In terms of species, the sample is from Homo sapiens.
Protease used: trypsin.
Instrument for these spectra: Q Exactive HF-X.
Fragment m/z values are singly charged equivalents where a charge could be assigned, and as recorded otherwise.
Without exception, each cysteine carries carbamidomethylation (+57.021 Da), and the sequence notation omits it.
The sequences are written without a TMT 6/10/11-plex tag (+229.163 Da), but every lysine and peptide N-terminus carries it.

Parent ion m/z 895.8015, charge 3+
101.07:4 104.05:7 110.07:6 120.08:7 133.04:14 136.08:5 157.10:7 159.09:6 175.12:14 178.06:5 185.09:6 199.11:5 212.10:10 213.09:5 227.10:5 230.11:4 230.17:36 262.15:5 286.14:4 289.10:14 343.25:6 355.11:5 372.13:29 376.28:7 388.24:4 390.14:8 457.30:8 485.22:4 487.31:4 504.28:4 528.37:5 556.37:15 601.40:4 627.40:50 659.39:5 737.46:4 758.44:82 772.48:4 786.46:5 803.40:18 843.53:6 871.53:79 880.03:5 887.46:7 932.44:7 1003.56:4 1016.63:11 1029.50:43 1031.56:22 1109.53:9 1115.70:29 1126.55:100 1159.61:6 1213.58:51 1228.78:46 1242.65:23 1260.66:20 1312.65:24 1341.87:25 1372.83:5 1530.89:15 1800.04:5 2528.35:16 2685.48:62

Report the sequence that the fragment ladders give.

The precursor appears at m/z 895.8015 with charge 3+; its neutral mass is 2684.383 Da.

y series from the C-terminal end, starting value H2O + H+ (19.018):
y1 175.12: +156.10 = R
y2 262.15: +87.03 = S
y4 504.28: +242.13 = a gap that could be E + L/I
y ion 803.40: +299.12 = residues left unassigned
y ion 932.44: +129.04 = E
y ion 1029.50: +97.06 = P
y ion 1126.55: +97.05 = P
y ion 1213.58: +87.03 = S
y ion 1312.65: +99.07 = V
Last y ion to whole peptide (MH+): 1372.74 = residues left unassigned

b series, read from the N-terminus, beginning at a proton (1.007):
b1 343.25: +342.24 = L/I with the terminal +229.16
b2 457.30: +114.05 = N
b3 556.37: +99.07 = V
b4 627.40: +71.03 = A
b5 758.44: +131.04 = M
b6 871.53: +113.09 = L/I
b7 1031.56: +160.03 = C(+57.02)
b8 1159.61: +128.05 = Q
b9 1260.66: +101.05 = T

From b 1260.66, y 1312.65 and the neutral mass: 113.09 = L/I

Sequence with mass gaps: LNVAMLCQTLVSPPE(299.12 Da)(242.13 Da)SR. Leu and Ile weigh the same, so both are written L.

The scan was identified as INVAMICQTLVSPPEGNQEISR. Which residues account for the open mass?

Gap 299.12 -> GNQ (299.123)
Gap 242.13 -> EI (242.127)
Whole peptide: calculated 2684.383 Da, measured 2684.383.

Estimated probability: 99%
Peak assignments: 1126.55 is y10 | 758.44 is b5 | 871.53 is b6 | 1213.58 is y11 | 627.40 is b4 | 1029.50 is y9 | 230.17 is tag ion | 372.13 is int(CQT-H2O) | 1312.65 is y12 | 1242.65 is b9-H2O | 1031.56 is b7 | 1260.66 is b9 | 803.40 is y7 | 556.37 is b3 | 289.10 is int(CQ) | 175.12 is y1 | 133.04 is C(cam) immonium | 212.10 is int(QT-H2O) | 1109.53 is y10-NH3 | 457.30 is b2 | 390.14 is int(CQT) | 104.05 is M immonium | 932.44 is y8 | 157.10 is int(SP-CO) | 343.25 is b1 | 185.09 is int(SP) | 1159.61 is b8 | 843.53 is a6 | 262.15 is y2 | 227.10 is int(PE) | 199.11 is int(PE-CO) | 528.37 is a3 | 230.11 is int(QT) | 101.07 is Q immonium | 1003.56 is a7 | 504.28 is y4